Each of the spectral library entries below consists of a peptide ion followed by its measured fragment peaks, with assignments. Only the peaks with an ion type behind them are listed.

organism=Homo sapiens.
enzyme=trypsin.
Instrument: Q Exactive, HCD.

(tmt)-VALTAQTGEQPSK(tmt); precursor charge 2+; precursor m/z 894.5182
230.171 100 intact tag
301.246 31 a1
329.239 56 b1
372.286 4 a2
376.277 30 y1
400.277 63 b2
463.310 4 y2
485.367 10 a3
513.363 52 b3
560.361 93 y3
614.409 34 b4
667.434 4 b5-H2O
670.410 5 y4-H2O
671.394 16 y4-NH3
685.448 16 b5
688.423 14 y4
813.506 31 b6
817.465 3 y5
874.483 21 y6
885.510 23 precursor-H2O++
914.556 13 b7
971.575 5 b8
975.532 31 y7
1100.616 21 b9
1103.585 11 y8
1174.629 18 y9
1200.676 5 a10
1228.679 25 b10
1275.676 22 y10
How sure: 99%

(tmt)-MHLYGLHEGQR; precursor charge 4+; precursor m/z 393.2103
102.055 4 imm(E)
110.072 100 imm(H)
112.087 2 imm(R-NH3)
136.076 23 imm(Y)
158.092 2 y1-NH3
175.119 12 y1
186.088 2 int. GQ
221.092 2 int. YG
223.155 1 int. HL-CO
230.171 23 intact tag
239.113 1 int. HE-CO
249.639 5 b2++
251.151 1 int. HL
267.109 5 int. HE
286.151 2 y2-NH3
306.180 3 b3++
308.173 1 int. GLH
313.654 12 y5++
333.216 13 a1
360.200 20 y3
361.211 27 b1
370.192 1 y6++
416.224 3 b5++
470.275 10 a2
471.230 4 y4-H2O
472.220 1 y4-NH3
480.238 1 y8++
489.242 20 y4
498.271 32 b2
611.356 6 b3
626.301 9 y5
796.400 4 y7
831.431 2 b5
944.524 1 b6
How sure: 99%

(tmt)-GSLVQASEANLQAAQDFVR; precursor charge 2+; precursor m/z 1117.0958
175.119 50 y1
230.170 83 intact tag
287.192 21 b1
346.230 17 a2
374.224 64 b2
421.256 88 y3
459.313 52 a3
487.309 100 b3
536.284 11 y4
558.382 26 a4
586.377 87 b4
686.439 14 a5
714.437 74 b5
735.377 14 y6
757.480 8 a6
785.474 39 b6
806.416 20 y7
872.505 24 b7
934.476 14 y8
1001.547 27 b8
1047.562 14 y9
1072.590 19 b9
1108.083 12 precursor-H2O++
1108.583 32 precursor-NH3++
1161.606 20 y10
1186.630 25 b10
1232.640 34 y11
1299.718 16 b11
1361.687 18 y12
1427.774 12 b12
1448.713 35 y13
1519.755 38 y14
1630.784 18 y15-NH3
1647.809 37 y15
1746.878 19 y16
How sure: 99%